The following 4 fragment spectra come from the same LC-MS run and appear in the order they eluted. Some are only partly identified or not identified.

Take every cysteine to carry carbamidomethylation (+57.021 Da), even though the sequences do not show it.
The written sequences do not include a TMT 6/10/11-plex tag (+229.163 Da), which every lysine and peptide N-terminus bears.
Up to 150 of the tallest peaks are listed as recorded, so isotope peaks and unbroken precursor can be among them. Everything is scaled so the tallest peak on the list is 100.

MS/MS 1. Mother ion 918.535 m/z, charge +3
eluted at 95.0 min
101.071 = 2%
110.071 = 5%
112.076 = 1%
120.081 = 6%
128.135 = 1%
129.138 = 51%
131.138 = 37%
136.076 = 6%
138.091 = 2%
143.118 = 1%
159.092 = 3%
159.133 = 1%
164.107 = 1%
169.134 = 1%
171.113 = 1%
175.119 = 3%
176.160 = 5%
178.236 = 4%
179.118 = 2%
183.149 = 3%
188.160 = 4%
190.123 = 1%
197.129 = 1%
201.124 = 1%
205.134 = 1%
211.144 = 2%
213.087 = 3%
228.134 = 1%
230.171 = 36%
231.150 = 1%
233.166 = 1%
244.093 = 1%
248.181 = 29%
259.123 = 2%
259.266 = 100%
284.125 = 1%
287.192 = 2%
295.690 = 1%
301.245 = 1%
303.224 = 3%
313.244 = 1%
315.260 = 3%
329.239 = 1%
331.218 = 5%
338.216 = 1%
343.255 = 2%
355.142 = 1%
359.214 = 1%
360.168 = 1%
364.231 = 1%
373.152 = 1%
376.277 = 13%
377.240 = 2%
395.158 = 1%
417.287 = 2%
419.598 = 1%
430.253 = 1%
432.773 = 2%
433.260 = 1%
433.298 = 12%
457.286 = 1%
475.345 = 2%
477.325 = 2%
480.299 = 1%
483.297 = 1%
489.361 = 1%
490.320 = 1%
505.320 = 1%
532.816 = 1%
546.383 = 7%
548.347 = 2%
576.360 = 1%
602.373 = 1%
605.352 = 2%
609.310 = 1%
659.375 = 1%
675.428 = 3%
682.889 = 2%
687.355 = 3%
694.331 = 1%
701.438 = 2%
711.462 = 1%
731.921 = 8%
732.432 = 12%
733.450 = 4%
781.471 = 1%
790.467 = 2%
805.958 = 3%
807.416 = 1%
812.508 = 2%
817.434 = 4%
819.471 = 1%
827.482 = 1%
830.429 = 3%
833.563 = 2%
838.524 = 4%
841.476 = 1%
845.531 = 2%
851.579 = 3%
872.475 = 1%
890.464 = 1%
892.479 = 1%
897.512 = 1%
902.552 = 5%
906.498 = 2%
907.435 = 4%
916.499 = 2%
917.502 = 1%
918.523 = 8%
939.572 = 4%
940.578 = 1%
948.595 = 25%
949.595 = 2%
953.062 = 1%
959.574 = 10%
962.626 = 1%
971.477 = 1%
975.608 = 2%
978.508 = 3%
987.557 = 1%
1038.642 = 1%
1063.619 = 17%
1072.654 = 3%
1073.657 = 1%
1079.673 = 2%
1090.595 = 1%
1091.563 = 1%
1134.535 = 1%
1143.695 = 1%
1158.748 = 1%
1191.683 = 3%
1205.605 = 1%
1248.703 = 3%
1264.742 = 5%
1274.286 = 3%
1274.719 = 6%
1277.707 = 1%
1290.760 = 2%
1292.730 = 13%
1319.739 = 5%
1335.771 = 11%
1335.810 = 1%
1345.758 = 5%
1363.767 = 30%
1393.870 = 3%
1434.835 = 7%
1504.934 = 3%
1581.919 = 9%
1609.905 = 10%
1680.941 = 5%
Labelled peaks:
imm. Q: 101.071
imm. F: 120.081
reporter: 128.135
reporter: 129.138
reporter: 131.138
internal LGG: 228.134
cleaved tag: 230.171
y4++: 338.216
y1+: 376.277
b1+: 377.240
b3++: 417.287
y2+: 433.298
y3+: 546.383
y4+: 675.428
b9++: 731.921
b3+: 833.563
y6+: 845.531
b12++: 897.512
y7+: 902.552
b4+: 948.595
b4+ isotope: 949.595
y8+: 959.574
b5+: 1063.619
y9+: 1072.654
y9+ isotope: 1073.657
y10+: 1143.695
b6+: 1191.683
a7+: 1264.742
b7-H2O+: 1274.719
y11+: 1290.760
b7+: 1292.730
a8+: 1335.771
b8-H2O+: 1345.758
b8+: 1363.767
b10+: 1609.905
b11+: 1680.941
Sequence: FVKN[+0.9840]DQTAVFALGGLGEIGK selected as M+1, fairly confident
Explained intensity: 48%
From protein: Ribonuclease J1 (rnjA, Q45493)

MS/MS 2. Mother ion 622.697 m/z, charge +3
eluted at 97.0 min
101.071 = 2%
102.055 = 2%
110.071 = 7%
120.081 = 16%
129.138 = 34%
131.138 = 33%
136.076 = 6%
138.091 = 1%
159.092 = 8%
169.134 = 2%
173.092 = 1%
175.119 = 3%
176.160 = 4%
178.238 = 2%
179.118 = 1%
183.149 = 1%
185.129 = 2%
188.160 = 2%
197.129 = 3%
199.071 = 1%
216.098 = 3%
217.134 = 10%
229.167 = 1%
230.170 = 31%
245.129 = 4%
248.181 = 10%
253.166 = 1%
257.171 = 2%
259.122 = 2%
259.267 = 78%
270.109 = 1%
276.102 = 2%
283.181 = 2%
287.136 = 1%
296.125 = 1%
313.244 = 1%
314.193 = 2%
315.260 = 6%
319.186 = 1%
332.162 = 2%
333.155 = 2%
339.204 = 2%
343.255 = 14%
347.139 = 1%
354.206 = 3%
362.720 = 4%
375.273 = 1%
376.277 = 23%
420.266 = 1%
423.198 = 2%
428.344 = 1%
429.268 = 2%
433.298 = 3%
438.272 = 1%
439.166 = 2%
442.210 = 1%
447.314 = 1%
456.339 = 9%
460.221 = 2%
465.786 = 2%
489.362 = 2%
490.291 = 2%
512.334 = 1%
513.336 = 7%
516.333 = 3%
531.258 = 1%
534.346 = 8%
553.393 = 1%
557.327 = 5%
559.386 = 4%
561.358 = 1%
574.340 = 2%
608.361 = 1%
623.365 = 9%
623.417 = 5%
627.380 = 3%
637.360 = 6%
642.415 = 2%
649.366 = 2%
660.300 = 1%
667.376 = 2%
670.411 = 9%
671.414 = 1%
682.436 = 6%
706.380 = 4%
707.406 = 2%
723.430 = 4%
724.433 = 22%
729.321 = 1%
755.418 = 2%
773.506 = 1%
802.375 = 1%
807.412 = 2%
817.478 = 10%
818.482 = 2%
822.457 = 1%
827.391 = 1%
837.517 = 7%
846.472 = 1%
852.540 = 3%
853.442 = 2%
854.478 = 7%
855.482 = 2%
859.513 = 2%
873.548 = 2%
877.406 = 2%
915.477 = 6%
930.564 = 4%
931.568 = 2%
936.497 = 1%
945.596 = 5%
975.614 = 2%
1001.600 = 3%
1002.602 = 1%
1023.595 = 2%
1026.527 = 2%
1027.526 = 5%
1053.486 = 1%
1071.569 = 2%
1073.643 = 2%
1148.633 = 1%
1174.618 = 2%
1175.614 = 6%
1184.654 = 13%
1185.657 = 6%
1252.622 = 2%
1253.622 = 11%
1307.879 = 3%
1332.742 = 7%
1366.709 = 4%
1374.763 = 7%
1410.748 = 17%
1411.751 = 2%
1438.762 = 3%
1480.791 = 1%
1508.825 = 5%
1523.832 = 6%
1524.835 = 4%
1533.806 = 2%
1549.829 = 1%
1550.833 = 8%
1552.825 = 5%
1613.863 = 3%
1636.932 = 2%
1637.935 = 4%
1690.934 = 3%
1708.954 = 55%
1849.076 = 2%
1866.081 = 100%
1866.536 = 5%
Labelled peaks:
imm. E: 102.055
imm. F: 120.081
reporter: 129.138
reporter: 131.138
cleaved tag: 230.170
a1+: 315.260
b1+: 343.255
y1+: 376.277
a2+: 428.344
y2+: 433.298
b2+: 456.339
y3-H2O+: 516.333
y3+: 534.346
b3+: 553.393
b4+: 682.436
b6+: 852.540
y6+: 915.477
y8+: 1071.569
y9+: 1184.654
y9+ isotope: 1185.657
b10+: 1332.742
y11+: 1410.748
y11+ isotope: 1411.751
y12+: 1523.832
y12+ isotope: 1524.835
precursor+: 1866.081
Sequence: LLPELGVPFDTGK plus a sodium ion in place of a proton (+21.982 Da), site not determined, fairly confident
From protein: Probable metallo-hydrolase YqjP (yqjP, P54553)

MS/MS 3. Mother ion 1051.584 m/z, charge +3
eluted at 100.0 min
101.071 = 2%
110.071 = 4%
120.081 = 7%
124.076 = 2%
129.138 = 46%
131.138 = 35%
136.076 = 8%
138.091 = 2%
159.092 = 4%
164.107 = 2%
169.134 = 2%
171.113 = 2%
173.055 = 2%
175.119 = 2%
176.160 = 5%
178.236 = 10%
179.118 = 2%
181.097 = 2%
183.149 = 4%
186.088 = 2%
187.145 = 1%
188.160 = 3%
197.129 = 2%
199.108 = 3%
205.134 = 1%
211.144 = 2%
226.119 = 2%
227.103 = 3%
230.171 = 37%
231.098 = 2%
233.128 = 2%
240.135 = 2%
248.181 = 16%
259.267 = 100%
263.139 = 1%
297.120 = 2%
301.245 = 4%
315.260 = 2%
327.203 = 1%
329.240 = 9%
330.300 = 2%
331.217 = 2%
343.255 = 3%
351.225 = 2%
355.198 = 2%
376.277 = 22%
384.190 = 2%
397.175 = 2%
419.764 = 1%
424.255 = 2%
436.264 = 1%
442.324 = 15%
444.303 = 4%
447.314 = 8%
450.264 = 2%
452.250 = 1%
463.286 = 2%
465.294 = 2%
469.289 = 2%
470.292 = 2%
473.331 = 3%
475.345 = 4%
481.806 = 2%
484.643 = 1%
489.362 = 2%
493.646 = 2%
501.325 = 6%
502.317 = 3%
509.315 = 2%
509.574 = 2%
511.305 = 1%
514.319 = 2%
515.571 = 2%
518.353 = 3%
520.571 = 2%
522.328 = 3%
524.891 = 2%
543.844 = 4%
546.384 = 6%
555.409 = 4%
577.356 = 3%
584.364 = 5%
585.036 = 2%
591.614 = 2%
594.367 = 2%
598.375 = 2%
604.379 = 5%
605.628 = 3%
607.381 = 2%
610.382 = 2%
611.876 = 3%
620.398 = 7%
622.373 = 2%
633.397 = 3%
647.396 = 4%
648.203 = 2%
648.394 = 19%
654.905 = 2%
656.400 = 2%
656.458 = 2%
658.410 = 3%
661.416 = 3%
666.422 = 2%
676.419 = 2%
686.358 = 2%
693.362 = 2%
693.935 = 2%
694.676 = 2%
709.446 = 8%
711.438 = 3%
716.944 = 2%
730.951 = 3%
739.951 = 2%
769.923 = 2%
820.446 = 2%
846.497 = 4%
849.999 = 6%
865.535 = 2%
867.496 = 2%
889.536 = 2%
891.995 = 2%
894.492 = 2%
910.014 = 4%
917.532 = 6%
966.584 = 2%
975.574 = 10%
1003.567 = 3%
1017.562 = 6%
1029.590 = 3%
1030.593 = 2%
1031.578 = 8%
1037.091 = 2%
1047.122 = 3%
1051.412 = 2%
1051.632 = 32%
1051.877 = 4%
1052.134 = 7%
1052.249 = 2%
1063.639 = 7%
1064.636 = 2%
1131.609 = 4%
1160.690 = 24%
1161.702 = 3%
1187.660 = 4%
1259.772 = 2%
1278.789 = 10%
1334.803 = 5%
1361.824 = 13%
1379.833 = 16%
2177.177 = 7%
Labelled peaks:
imm. F: 120.081
reporter: 129.138
reporter: 131.138
imm. Y: 136.076
cleaved tag: 230.171
b1+: 331.217
internal PTGV: 355.198
y1+: 376.277
internal PTAN: 384.190
b2+: 444.303
internal PPTGV: 452.250
a3+: 473.331
y2+: 475.345
b3+: 501.325
y3+: 546.384
a4+: 620.398
b4+: 648.394
y4+: 709.446
b6+: 846.497
y6+: 865.535
a7+: 889.536
b7+: 917.532
y7+: 966.584
b8+: 1031.578
y8+: 1063.639
y8+ isotope: 1064.636
y9+: 1160.690
y9+ isotope: 1161.702
b10+: 1187.660
Sequence: TIGFPTANVGLNN[+0.9840]SYIVPPTGVYAVK selected as M+1, doubtful; else TIGFPTANVGLN[+0.9840]NSYIVPPTGVYAVK selected as M+1, doubtful; else TIGFPTANVGLN[+0.9840]N[+0.9840]SYIVPPTGVYAVK, doubtful
From protein: Bifunctional riboflavin kinase/FMN adenylyltransferase (ribC, P54575)

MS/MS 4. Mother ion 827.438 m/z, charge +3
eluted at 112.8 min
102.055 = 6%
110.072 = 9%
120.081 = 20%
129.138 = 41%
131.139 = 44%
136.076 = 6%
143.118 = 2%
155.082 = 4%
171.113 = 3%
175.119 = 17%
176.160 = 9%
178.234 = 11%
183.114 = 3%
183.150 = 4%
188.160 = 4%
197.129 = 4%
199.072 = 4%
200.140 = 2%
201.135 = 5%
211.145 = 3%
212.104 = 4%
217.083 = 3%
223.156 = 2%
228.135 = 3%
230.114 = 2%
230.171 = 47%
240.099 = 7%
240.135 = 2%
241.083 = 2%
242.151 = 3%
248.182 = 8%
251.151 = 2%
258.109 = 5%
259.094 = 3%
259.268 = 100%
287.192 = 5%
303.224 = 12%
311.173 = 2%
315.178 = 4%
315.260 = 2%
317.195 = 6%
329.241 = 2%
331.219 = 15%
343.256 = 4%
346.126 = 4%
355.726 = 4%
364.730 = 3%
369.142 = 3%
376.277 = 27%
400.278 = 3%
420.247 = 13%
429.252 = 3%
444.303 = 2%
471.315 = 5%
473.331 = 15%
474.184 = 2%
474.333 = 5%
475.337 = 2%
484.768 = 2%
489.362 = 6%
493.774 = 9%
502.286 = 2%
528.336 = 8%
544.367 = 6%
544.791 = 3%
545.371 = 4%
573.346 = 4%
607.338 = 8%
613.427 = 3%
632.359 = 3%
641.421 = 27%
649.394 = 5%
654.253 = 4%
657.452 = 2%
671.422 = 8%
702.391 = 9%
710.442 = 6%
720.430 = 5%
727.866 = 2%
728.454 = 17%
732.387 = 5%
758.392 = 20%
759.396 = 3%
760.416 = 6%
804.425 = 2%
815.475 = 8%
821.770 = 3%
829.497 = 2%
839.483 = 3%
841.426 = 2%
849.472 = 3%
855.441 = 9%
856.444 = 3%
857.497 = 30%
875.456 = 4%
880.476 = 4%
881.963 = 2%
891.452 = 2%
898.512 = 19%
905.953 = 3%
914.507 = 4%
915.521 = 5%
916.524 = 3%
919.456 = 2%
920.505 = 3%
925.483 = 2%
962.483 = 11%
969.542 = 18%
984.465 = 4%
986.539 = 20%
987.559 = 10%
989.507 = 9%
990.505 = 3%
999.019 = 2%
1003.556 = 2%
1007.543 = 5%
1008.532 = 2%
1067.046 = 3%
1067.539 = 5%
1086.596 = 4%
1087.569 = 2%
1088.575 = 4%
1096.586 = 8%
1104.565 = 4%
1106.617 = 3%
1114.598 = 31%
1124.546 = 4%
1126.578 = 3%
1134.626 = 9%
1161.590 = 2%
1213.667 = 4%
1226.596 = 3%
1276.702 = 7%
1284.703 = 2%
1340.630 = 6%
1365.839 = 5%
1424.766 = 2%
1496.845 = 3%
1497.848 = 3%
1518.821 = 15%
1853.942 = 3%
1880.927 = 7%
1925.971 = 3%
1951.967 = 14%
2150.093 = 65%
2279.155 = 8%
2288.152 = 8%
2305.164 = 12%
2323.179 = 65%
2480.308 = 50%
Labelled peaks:
imm. E: 102.055
imm. F: 120.081
reporter: 129.138
reporter: 131.139
y1+: 175.119
cleaved tag: 230.171
internal VAA: 242.151
a1+: 303.224
y3+: 317.195
b1+: 331.219
a2+: 400.278
b4+: 632.359
y7+: 671.422
precursor-NH3+++: 821.770
y9+: 914.507
b8+: 962.483
y19-H2O++: 989.507
y21-NH3++: 1067.046
y21-NH3++ isotope: 1067.539
b10+: 1226.596
b11+: 1340.630
y14+: 1518.821
b16+: 1880.927
b17+: 1951.967
y21+: 2150.093
precursor+: 2480.308
Sequence: TPGFSGADLENLLNEAALVAAR with a sodium ion in place of a proton (+21.982 Da); the site is not settled, tentative

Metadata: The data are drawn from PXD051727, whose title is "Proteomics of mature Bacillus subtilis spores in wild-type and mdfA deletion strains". Sampled organism(s): Bacillus subtilis PY79. Protease for the digest: trypsin. Acquisition instrument: Orbitrap Fusion.